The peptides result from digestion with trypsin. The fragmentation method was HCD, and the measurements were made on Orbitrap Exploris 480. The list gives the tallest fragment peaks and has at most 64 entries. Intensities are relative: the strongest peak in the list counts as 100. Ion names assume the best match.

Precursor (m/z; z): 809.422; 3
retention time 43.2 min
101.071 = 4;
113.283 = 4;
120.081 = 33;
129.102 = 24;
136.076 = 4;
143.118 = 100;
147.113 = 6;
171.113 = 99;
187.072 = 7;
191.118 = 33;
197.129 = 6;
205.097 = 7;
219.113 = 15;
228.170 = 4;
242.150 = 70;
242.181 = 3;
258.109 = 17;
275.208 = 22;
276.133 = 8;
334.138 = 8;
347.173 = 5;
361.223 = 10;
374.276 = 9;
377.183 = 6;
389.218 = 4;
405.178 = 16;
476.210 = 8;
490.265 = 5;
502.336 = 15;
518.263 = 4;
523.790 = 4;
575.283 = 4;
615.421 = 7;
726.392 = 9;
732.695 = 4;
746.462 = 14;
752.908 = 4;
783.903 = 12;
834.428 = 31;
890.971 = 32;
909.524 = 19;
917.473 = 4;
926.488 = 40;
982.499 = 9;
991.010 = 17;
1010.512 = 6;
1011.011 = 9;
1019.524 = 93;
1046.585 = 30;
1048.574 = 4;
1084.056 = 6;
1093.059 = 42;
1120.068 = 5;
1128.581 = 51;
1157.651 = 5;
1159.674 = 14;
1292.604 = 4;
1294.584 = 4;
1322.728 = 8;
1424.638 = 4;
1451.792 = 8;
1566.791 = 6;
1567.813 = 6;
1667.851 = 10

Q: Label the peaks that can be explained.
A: 147.113 y1 | 275.208 y2 | 374.276 y3 | 502.336 y4 | 615.421 y5 | 746.462 y6 | 909.524 y7 | 1046.585 y8 | 523.790 y8++ | 1159.674 y9 | 1322.728 y10 | 726.392 y11++ | 1566.791 y12 | 783.903 y12++ | 1667.851 y13 | 834.428 y13++ | 890.971 y14++ | 926.488 y15++ | 991.010 y16++ | 1019.524 y17++ | 1093.059 y18++ | 1128.581 y19++ | 171.113 b2 | 242.150 b3 | 389.218 b4 | 575.283 b6 | 129.102 y1-H2O | 982.499 y16-NH3++ | 1010.512 y17-H2O++ | 1011.011 y17-NH3++ | 1084.056 y18-H2O++ | 1120.068 y19-NH3++ | 143.118 a2 | 361.223 a4 | 187.072 internal-GE | 191.118 internal-AF-CO | 205.097 internal-FG | 219.113 internal-AF | 228.170 internal-VK | 258.109 internal-GEA | 276.133 internal-AFG | 334.138 internal-FGE | 405.178 internal-AFGE | 101.071 Imm-Q | 120.081 Imm-F | 136.076 Imm-Y

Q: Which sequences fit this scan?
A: AVAFGEALTDEYLHYMIQVKK
Est. probability: 99%